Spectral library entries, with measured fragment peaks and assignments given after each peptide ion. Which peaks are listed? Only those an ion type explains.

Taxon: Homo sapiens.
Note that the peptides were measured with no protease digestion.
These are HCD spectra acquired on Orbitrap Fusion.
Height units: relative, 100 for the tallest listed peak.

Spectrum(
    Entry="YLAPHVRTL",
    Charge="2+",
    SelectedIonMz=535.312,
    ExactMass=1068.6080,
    msms=[(86.096, 17, "imm L/I"), (110.071, 13, "imm H"), (112.087, 2, "imm R-NH3"), (136.075, 82, "imm Y"), (141.102, 3, "AP-CO internal"), (169.097, 2, "AP internal"), (207.124, 4, "PH-CO internal"), (209.139, 6, "HV-CO internal"), (233.149, 3, "y2"), (235.119, 23, "PH internal"), (237.134, 5, "HV internal"), (249.160, 68, "a2"), (277.155, 44, "b2"), (306.156, 4, "APH internal"), (313.193, 35, "y5++"), (334.187, 3, "PHV internal"), (348.192, 10, "b3"), (352.714, 1, "y6-H2O++"), (361.719, 47, "y6++"), (372.224, 2, "y3-NH3"), (388.233, 2, "y7-H2O++"), (389.251, 9, "y3"), (393.236, 2, "HVR internal"), (397.238, 24, "y7++"), (419.240, 1, "b7++"), (453.780, 4, "y8++"), (488.319, 23, "y4"), (490.288, 3, "PHVR internal"), (526.307, 2, "p-H2O++"), (608.351, 4, "y5-NH3"), (625.378, 27, "y5"), (681.376, 2, "b6"), (705.405, 4, "y6-NH3"), (722.430, 100, "y6"), (775.456, 2, "y7-H2O"), (776.444, 3, "y7-NH3"), (793.467, 56, "y7"), (906.551, 8, "y8")]
)
Confidence: 0.99

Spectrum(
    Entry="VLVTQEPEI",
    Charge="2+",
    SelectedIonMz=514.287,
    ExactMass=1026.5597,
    msms=[(84.044, 13, "imm E-H2O"), (86.096, 100, "imm L/I"), (101.071, 6, "imm Q"), (102.055, 13, "imm E"), (132.102, 67, "y1"), (173.128, 4, "VT-CO internal"), (183.113, 5, "VT-H2O internal"), (185.165, 39, "a2"), (199.108, 16, "EP-CO internal"), (201.123, 8, "VT internal"), (209.092, 4, "EP-H2O internal"), (212.103, 5, "TQ-H2O internal"), (213.160, 42, "b2"), (227.103, 33, "EP internal"), (230.114, 16, "TQ internal"), (240.098, 4, "QE-H2O internal"), (243.134, 22, "y2-H2O"), (258.109, 9, "QE internal"), (261.145, 7, "y2"), (311.172, 6, "VTQ-H2O internal"), (312.228, 14, "b3"), (329.182, 7, "VTQ internal"), (340.187, 13, "y3-H2O"), (358.197, 65, "y3"), (359.156, 13, "TQE internal"), (395.266, 5, "b4-H2O"), (413.276, 8, "b4"), (442.266, 4, "LVTQ internal"), (458.225, 10, "VTQE internal"), (469.230, 4, "y4-H2O"), (487.240, 17, "y4"), (523.325, 5, "b5-H2O"), (541.335, 18, "b5"), (615.298, 4, "y5"), (642.382, 4, "a6"), (652.366, 9, "b6-H2O"), (653.354, 6, "b6-NH3"), (670.377, 54, "b6"), (716.346, 11, "y6"), (767.430, 4, "b7"), (797.403, 3, "y7-H2O"), (815.414, 9, "y7"), (878.461, 4, "b8-H2O"), (879.449, 4, "b8-NH3"), (896.472, 59, "b8")]
)
Confidence: 0.99

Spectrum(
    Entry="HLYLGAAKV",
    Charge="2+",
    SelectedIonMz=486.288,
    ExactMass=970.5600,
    msms=[(84.080, 100, "imm K-NH3"), (86.096, 90, "imm L/I"), (110.071, 89, "imm H"), (118.086, 7, "y1"), (136.075, 7, "imm Y"), (223.155, 31, "a2"), (229.154, 7, "y2-NH3"), (246.181, 14, "y2"), (251.150, 38, "b2"), (396.202, 16, "b3-H2O"), (414.214, 9, "b3"), (445.276, 5, "y5"), (627.359, 6, "a6"), (655.355, 16, "b6"), (698.396, 7, "a7"), (721.424, 17, "y7"), (726.393, 18, "b7"), (834.505, 6, "y8")]
)
Confidence: 0.99

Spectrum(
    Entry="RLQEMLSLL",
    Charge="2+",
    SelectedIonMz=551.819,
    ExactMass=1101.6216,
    msms=[(84.044, 2, "imm E-H2O"), (86.096, 100, "imm L/I"), (102.055, 2, "imm E"), (104.053, 10, "imm M"), (112.087, 2, "imm R-NH3"), (132.102, 21, "y1"), (173.128, 13, "LS-CO internal"), (183.113, 4, "LS-H2O internal"), (201.123, 10, "LS internal"), (242.150, 1, "LQ internal"), (245.186, 18, "y2"), (253.166, 2, "b2-NH3"), (258.109, 1, "QE internal"), (270.193, 2, "b2"), (332.218, 7, "y3"), (381.225, 2, "b3-NH3"), (386.213, 2, "b6++"), (398.251, 6, "b3"), (420.724, 19, "b7-H2O++"), (429.729, 9, "b7++"), (445.302, 2, "y4"), (477.266, 39, "b8-H2O++"), (486.271, 11, "b8++"), (499.297, 10, "a4"), (510.268, 7, "b4-NH3"), (527.294, 31, "b4"), (542.813, 6, "p-H2O++"), (630.339, 9, "a5"), (641.309, 3, "b5-NH3"), (658.334, 27, "b5"), (743.423, 15, "a6"), (771.418, 30, "b6"), (830.455, 13, "a7"), (840.439, 58, "b7-H2O"), (858.449, 57, "b7"), (943.538, 12, "a8"), (971.533, 31, "b8")]
)
Confidence: 0.99

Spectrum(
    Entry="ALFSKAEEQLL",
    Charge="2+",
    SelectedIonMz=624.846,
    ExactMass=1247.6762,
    msms=[(101.071, 9, "imm Q"), (102.055, 4, "imm E"), (120.081, 36, "imm F"), (132.102, 16, "y1"), (157.134, 62, "a2"), (185.128, 39, "b2"), (201.087, 6, "AE internal"), (216.134, 10, "SK internal"), (235.108, 4, "FS internal"), (240.098, 4, "EQ-H2O internal"), (245.186, 33, "y2"), (258.109, 5, "EQ internal"), (332.197, 10, "b3"), (363.203, 5, "FSK internal"), (373.245, 7, "y3"), (419.229, 6, "b4"), (434.240, 5, "FSKA internal"), (458.189, 4, "AEEQ internal"), (502.288, 6, "y4"), (502.756, 39, "b9++"), (532.785, 15, "y9++"), (547.325, 9, "b5"), (550.294, 4, "b10-H2O++"), (559.298, 62, "b10++"), (600.350, 5, "b6-H2O"), (615.841, 13, "p-H2O++"), (618.361, 9, "b6"), (702.368, 4, "y6"), (747.404, 20, "b7"), (830.460, 7, "y7"), (876.445, 27, "b8"), (917.493, 14, "y8"), (986.492, 9, "b9-H2O"), (987.482, 8, "b9-NH3"), (1004.504, 100, "b9"), (1047.537, 5, "y9-NH3"), (1064.561, 35, "y9"), (1117.588, 18, "b10")]
)
Confidence: 0.99